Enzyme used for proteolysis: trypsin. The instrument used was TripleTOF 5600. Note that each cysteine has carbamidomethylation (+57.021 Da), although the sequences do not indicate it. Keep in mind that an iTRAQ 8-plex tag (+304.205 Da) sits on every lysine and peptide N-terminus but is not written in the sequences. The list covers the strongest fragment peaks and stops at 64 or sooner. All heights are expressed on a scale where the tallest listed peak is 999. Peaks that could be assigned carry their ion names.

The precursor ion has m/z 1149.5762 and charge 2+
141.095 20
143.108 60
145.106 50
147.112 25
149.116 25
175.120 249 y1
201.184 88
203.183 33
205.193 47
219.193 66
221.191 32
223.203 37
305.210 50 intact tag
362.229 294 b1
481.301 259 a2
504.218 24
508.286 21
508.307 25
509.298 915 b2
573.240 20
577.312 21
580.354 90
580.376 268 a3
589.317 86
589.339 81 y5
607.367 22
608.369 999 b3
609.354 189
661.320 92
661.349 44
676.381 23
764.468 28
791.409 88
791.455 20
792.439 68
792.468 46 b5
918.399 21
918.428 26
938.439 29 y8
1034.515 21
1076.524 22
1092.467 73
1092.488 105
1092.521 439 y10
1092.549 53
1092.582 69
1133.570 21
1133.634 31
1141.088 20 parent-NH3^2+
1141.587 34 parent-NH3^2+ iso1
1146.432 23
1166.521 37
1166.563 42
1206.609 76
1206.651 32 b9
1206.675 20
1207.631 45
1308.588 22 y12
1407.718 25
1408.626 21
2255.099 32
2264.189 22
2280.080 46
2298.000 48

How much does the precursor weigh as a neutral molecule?
The expression (m/z − 1.00728) × 2 evaluates to 2297.138 Da.

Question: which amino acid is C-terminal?
Arginine (R).

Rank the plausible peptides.
GFVPSPTSEPGGYESLVDR, high, 99%

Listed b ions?
b1, b2, b3, b5 and b9.